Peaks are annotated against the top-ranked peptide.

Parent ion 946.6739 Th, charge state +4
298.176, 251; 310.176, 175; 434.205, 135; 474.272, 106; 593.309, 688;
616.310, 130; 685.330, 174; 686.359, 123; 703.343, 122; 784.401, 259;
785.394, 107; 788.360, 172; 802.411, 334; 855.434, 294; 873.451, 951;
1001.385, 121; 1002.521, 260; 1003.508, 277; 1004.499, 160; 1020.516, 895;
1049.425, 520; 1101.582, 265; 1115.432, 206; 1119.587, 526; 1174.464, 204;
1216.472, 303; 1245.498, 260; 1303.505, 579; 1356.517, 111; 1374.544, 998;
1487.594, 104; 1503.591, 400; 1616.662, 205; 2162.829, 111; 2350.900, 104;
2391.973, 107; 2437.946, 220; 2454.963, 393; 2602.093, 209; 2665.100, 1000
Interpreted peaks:
310.18 y2 +YK
593.31 y4 +PW
1001.39 y5 +C[Glutathione]
1115.43 y6 +N
1216.47 y7 +T
1303.51 y8 +S
1374.54 y9 +A
1503.59 y10 +E
1616.66 y11 +L
2454.96 y19
2665.10 y21 +PI
434.21 b4
703.34 b7 +PAT
802.41 b8 +V
873.45 b9 +A
1020.52 b10 +F
1119.59 b11 +V
2350.90 y18-17
2437.95 y19-17
685.33 b7-18
784.40 b8-18
785.39 b8-17
855.43 b9-18
1101.58 b11-18
298.18 PIS internal
616.31 PISGFN internal
Likeliest peptide: VGYNPATVAFVPISGFNGDNM[Oxidation]LEASTNC[Glutathione]PWYK (confidence 90%)
Modifications: oxidation on M21 and glutathionylation on C28
Formula: C167H243N41O54S3
Precursor error: -0.7 ppm
Share of listed intensity explained: 78%
Backbone bonds with an ion: 16 of 31
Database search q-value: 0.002
Taxon: Sordaria macrospora
Order not shown by the fragments: V1-N4, P5-T7, P12-I13, S14-M21, P29-W30, Y31-K32

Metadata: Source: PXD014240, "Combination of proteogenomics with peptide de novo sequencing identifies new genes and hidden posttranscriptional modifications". This one is from Sordaria macrospora. Sample conditions: strain: R19027 (wild type); genotype: wild type; genome: PRJNA391581; material: mycelium; time: 7 days; medium: BMM liquid medium; method: trypsin digestion, pH 8. The proteins were cleaved with trypsin.